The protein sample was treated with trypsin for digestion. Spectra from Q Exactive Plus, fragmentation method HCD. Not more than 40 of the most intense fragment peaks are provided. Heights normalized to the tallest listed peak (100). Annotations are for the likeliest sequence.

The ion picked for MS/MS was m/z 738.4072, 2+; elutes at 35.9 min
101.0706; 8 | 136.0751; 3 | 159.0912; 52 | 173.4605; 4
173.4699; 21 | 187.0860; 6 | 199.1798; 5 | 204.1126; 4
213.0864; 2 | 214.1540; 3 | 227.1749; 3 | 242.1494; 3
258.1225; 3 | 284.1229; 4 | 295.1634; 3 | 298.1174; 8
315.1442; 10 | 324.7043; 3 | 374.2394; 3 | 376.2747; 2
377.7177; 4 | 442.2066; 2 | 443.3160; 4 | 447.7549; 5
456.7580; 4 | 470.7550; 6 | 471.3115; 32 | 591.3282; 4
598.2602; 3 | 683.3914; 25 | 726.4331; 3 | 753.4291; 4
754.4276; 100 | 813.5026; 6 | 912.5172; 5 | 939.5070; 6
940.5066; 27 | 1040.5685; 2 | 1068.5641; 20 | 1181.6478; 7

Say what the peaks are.
- imm Q, 101.0706
- imm Y, 136.0751
- imm W, 159.0912
- internal-LI-CO, 199.1798
- internal-PD, 213.0864
- internal-QL-CO, 214.1540
- internal-LI, 227.1749
- internal-QL, 242.1494
- internal-AW, 258.1225
- internal-PDA, 284.1229
- y2, 295.1634
- internal-WQ, 315.1442
- a3, 443.3160
- b3, 471.3115
- internal-PDAWQ, 598.2602
- b5, 683.3914
- a6, 726.4331
- b6, 754.4276
- a7, 912.5172
- b7, 940.5066
- a8, 1040.5685
- b8, 1068.5641
- b9, 1181.6478

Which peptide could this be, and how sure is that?
[+229.1629]-AGIPDAWQLIY
Confidence in the match: secure
Other contenders: -

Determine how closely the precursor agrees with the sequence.
The deviation from the calculated m/z of 738.4084 is -1.7 ppm.

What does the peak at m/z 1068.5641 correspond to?
Peak at m/z 1068.5641, assigned b8: the first 8 residues (AGIPDAWQ), charge 1+.